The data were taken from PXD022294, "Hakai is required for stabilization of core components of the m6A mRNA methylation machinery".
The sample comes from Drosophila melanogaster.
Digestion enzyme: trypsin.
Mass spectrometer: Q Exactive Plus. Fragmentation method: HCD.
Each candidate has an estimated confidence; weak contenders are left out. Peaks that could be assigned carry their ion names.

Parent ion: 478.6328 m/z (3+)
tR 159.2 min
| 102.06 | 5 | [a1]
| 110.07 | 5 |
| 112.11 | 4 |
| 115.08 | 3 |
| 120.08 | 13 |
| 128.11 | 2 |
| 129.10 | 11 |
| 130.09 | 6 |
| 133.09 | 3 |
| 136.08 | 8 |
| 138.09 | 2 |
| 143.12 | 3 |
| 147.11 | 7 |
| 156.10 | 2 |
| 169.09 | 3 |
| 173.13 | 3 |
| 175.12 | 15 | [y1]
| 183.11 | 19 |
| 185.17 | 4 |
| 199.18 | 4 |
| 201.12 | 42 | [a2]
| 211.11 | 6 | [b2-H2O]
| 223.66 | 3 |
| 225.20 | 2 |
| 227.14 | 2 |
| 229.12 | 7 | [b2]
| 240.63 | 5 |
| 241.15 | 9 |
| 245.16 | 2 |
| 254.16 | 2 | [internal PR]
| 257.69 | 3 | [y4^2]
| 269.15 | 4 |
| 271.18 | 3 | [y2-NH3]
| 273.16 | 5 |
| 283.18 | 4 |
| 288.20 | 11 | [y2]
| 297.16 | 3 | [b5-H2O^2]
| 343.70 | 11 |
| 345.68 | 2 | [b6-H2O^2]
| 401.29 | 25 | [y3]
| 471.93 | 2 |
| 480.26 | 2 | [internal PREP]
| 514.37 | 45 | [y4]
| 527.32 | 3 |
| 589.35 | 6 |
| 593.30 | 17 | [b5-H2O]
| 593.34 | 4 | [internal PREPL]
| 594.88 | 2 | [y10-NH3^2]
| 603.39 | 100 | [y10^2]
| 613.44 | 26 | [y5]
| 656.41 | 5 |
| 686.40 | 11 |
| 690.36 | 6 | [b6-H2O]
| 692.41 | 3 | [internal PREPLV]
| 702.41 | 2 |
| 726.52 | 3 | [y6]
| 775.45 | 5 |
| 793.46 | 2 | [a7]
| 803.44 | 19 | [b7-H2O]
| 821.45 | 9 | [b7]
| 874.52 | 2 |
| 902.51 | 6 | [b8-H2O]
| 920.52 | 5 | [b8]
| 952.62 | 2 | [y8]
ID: EVPREPLVILIR (prob. 0.99)
PTMs: none
Chemical formula: C66H116N18O17
Calculated monoisotopic mass: 1432.8766 Da
Explained intensity: 67%
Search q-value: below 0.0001
Protein: Pescadillo homolog (CG4364, Q9VL96)
Residues: 336-347
Species: Drosophila melanogaster
Neutral mass: 1432.877 Da
Order not fixed by the main ion series: E1-V2, P3-R4, E5-P6